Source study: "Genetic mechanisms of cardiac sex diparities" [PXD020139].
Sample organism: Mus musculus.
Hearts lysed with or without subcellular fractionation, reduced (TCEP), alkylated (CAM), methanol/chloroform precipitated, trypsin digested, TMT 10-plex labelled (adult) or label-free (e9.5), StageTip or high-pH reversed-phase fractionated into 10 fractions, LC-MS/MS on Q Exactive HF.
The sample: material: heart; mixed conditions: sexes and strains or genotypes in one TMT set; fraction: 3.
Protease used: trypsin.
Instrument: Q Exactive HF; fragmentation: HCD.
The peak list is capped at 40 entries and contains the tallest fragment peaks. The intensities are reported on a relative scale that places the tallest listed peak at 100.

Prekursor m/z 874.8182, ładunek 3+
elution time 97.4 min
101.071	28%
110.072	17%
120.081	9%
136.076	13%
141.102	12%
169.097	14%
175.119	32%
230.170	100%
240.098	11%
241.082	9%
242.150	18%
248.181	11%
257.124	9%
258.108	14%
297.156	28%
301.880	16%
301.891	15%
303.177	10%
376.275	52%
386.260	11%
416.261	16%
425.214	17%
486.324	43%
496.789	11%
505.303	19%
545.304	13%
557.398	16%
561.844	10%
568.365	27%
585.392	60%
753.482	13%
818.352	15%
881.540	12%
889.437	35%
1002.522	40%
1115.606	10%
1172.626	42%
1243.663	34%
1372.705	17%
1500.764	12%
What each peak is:
- intact tag, 230.17
- b3, 585.39
- b2, 486.32
- y10, 1172.63
- y8, 1002.52
- y7, 889.44
- y11, 1243.66
- y1, 175.12
- a1, 101.07
- int(PAQ), 297.16
- b3-NH3, 568.37
- b7^2, 505.30
- int(QL), 242.15
- y12, 1372.71
- int(PAQQ), 425.21
- y3, 416.26
- a3, 557.40
- int(QE), 258.11
- int(PA), 169.10
- b5, 753.48
- y4, 545.30
- b6, 881.54
- y13, 1500.76
- int(PA-CO), 141.10
- b7-NH3^2, 496.79
- int(QE-H2O), 240.10
- b8^2, 561.84
- y9, 1115.61
- y2, 303.18
- int(QQ), 257.12
ID: QK[TMT6plex]VPAQQLQEAGILSQEELQR
P(correct): 0.99
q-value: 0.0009
From protein: Plectin (Plec, Q9QXS1)
Location: 2795-2815
Protein's organism: Mus musculus
Precursor neutral mass: 2621.433 Da
Residues the ladder does not order: Q1-K2, P4-A5, S15-E17